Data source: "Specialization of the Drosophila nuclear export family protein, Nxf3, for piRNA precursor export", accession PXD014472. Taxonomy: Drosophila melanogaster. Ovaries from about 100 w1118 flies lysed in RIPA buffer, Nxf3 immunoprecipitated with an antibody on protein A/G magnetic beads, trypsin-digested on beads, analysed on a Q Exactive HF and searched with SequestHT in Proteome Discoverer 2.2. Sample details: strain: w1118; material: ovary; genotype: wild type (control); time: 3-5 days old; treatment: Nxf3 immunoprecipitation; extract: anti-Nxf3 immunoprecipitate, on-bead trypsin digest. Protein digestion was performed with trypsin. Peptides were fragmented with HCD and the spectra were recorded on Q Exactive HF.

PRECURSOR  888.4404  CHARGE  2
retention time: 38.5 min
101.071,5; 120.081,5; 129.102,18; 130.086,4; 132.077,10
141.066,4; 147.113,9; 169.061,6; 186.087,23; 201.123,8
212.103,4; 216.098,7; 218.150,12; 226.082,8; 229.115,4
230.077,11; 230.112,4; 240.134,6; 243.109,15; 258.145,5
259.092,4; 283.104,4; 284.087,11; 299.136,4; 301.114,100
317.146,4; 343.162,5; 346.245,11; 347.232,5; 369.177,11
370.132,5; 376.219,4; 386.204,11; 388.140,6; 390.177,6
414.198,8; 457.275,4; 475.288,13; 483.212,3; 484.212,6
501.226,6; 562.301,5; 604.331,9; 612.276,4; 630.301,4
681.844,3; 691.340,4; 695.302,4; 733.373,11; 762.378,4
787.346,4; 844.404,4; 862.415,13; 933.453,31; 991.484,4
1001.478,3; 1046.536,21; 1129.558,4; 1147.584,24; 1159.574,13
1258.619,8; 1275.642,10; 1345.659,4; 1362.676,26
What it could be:
- ANDLSQTLAEEEEKAK (confident, 99%)
Mods: none | Mass error: +4.4 ppm | Share of listed intensity explained: 76% | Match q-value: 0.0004
Labelled peaks: y1 (147.11), y2 (218.15), y3 (346.25), y4 (475.29), y5 (604.33), y6 (733.37), y7 (862.42), y8 (933.45), y9 (1046.54), y10 (1147.58), y11 (1275.64), y12 (1362.68), y12^2+ (681.84), b2 (186.09), b3 (301.11), b4 (414.20), b5 (501.23), y1-H2O (129.10), y1-NH3 (130.09), y2-NH3 (201.12), y4-H2O (457.28), y7-H2O (844.40), y11-NH3 (1258.62), y12-NH3 (1345.66), b2-NH3 (169.06), b3-H2O (283.10), b3-NH3 (284.09), a4 (386.20), internal QT-H2O (212.10), internal SQ (216.10), internal ND (230.08), internal QT (230.11), internal EK-H2O (240.13), internal EK (258.15), internal EE (259.09), internal SQT-H2O (299.14), internal SQT (317.15), internal NDL (343.16), Imm-Q (101.07)
Further peaks fit a co-eluting peptide: NQFNDPATQAEWTQK, charge 2, m/z 889.41; its peaks: b2 (243.11), y3 (376.22), b3 (390.18), y4 (562.30), y5 (691.34), y6 (762.38), y8 (991.48), y10 (1159.57)